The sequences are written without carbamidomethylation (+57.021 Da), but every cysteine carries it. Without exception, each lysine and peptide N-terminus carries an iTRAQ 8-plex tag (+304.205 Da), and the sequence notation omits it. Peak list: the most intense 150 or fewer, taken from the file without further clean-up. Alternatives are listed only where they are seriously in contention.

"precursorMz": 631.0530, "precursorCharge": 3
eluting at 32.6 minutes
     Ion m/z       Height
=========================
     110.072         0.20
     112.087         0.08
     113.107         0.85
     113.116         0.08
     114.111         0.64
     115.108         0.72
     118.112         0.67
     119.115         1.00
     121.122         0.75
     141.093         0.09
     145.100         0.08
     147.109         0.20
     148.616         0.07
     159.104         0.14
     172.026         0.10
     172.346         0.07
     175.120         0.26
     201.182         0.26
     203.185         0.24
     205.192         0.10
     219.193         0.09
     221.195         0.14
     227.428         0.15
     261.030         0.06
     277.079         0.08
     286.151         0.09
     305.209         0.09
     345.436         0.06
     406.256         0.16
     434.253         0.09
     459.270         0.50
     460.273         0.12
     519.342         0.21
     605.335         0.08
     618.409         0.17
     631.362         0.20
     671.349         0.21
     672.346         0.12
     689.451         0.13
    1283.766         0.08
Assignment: TLVAVKPDGVQR (confidence 99%)
Modified residues: only the fixed ones; Chemical formula: C70[13C]14H147N23[15N]2O23; Mass error: -7.4 ppm; Explained intensity: 70%; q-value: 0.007
Peak labels: tag reporter = 119.115; tag reporter = 113.107; tag reporter = 121.122; tag reporter = 115.108; tag reporter = 118.112; tag reporter = 114.111; y_4 = 459.270; y_1 = 175.120; b_2 = 519.342; y_6 = 671.349; b_3 = 618.409; b_1 = 406.256; b_4 = 689.451; y_4 isotope = 460.273; y_2-NH3 = 286.151; tag reporter = 113.116; immonium R-NH3 = 112.087

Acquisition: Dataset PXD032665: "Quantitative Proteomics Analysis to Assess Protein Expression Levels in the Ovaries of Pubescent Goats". The sample comes from Capra hircus. For digestion, trypsin was used. Recorded on Q Exactive HF.